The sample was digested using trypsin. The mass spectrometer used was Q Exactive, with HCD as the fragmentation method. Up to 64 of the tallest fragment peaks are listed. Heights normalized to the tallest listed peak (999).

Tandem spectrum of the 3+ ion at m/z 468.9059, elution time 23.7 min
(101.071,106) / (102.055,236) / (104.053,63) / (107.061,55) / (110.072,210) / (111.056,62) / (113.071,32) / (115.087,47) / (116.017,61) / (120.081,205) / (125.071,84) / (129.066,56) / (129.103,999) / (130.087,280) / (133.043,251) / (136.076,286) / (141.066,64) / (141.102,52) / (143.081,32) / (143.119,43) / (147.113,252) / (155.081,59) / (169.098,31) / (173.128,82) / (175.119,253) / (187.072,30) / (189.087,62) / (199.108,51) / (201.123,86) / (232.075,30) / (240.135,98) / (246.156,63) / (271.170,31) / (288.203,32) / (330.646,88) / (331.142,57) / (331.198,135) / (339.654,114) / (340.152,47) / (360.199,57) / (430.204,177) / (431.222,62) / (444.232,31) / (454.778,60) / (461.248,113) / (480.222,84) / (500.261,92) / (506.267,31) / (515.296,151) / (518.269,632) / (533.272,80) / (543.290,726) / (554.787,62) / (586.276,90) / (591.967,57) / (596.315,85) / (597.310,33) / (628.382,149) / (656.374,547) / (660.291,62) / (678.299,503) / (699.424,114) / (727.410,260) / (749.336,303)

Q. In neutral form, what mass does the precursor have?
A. Subtract 1.00728 from the m/z and multiply the result by 3: 1403.696 Da.

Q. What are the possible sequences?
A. RSEGLLAC[Carbamidomethyl]GTNAR [very strong]

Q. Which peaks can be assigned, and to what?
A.
mz,ion
102.055,imm E
133.043,imm C(cam)
175.119,y1
187.072,internal EG
232.075,internal AC[Carbamidomethyl]
246.156,y2
330.646,y6-H2O²⁺
331.142,y6-NH3²⁺
339.654,y6²⁺
360.199,y3
430.204,b4
461.248,y4
500.261,y5-H2O
515.296,a5
518.269,y5
543.290,b5
628.382,a6
656.374,b6
660.291,y6-H2O
678.299,y6
727.410,b7
749.336,y7

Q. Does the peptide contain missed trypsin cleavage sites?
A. Yes, 1: after R1.